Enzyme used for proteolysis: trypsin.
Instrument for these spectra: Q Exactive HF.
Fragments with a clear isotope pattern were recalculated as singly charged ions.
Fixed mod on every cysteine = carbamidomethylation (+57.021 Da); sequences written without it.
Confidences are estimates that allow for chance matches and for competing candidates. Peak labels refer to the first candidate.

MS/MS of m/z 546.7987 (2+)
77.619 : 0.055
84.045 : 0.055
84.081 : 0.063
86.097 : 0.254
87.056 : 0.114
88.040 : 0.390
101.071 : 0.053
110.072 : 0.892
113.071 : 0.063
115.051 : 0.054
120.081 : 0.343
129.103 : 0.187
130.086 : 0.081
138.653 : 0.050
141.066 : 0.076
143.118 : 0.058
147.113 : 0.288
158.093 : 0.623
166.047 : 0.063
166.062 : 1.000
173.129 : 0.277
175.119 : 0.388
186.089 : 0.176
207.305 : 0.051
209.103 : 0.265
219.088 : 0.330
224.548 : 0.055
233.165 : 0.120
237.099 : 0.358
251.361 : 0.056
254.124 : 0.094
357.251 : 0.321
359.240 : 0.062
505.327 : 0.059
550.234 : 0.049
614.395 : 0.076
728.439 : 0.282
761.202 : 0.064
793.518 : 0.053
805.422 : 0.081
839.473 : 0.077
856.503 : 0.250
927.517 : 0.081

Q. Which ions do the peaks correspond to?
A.
175.119  y1 +R
359.240  y3 +LA
614.395  y6 +ALA
728.439  y7 +N
856.503  y8 +Q
166.062  b1 +[+27.9949]-H
237.099  b2 +A
550.234  b5 +QNA
158.093  y1-NH3
839.473  y8-NH3
219.088  b2-H2O
209.103  a2
186.089  internal NA
84.045  immonium Q-NH3
86.097  immonium L/I
87.056  immonium N
101.071  immonium Q
110.072  immonium H

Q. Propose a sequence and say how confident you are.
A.
1. [+27.9949]-HAQNALALAR | 85%
2. something unlisted | 15%

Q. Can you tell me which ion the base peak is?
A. The signal at m/z 166.062 corresponds to b1, namely the first residue (H), charge 1+.

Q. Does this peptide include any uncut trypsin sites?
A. No, none.

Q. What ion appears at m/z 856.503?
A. The annotation at m/z 856.503 is y8, which stands for the last 8 residues (QNALALAR), charge 1+.

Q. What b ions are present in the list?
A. b1, b2 and b5.